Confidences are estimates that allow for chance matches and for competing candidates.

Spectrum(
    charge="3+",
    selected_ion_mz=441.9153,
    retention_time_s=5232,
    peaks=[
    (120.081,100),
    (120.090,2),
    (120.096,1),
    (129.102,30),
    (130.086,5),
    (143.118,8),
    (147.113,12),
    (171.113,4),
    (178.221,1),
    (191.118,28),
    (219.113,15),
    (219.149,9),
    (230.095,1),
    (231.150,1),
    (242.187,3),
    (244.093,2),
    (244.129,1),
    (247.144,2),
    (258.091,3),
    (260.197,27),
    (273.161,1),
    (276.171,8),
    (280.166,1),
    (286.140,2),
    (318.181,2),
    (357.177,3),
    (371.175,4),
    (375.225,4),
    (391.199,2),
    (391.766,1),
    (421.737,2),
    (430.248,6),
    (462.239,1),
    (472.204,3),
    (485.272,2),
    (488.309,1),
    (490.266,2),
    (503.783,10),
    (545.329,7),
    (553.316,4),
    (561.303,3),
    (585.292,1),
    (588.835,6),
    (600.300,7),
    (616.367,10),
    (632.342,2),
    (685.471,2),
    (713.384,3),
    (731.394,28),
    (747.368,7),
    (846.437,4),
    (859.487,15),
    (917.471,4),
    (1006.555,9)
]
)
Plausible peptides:
1. FAVFKDAGLDLK (0.99)
Molecular formula: C63H98N14O17; Calculated monoisotopic mass: 1322.7234 Da; Intensity explained: 87%; Cleavages seen: 11 of 11; From protein: Complement C3 (LOC714514, A0A5F7ZKP5); Position in protein: 726-737; Species: Macaca mulatta
Matched peaks: immonium F at 120.081; y1-H2O at 129.102; a2 at 191.118; y7 at 731.394; y2 at 260.197; y8 at 859.487; b2 at 219.113; y1 at 147.113; y9++ at 503.783; y6 at 616.367; VF-CO internal at 219.149; y9 at 1006.555; AV-CO internal at 143.118; FK internal at 276.171; y5 at 545.329; y11++ at 588.835; y8++ at 430.248; y1-NH3 at 130.086; y10++ at 553.316; y3 at 375.225; AV internal at 171.113; DAGL internal at 357.177; y7-H2O at 713.384; y2-H2O at 242.187; GLD internal at 286.140; b3 at 318.181; FKD internal at 391.199; VF internal at 247.144; VFKD internal at 490.266; y8-NH3++ at 421.737; DAG internal at 244.093; KD internal at 244.129; y4 at 488.309; FKDA internal at 462.239

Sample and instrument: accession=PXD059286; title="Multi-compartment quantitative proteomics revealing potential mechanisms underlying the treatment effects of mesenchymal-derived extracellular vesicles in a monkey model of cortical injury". Source organism: Macaca mulatta. Conditions of this sample: material: depleted plasma; health: cortical injury of primary motor cortex; time: 14 days after injury (before second infusion). enzyme=trypsin. Mass spectrometer: Orbitrap Fusion Lumos. Fragmentation method: HCD.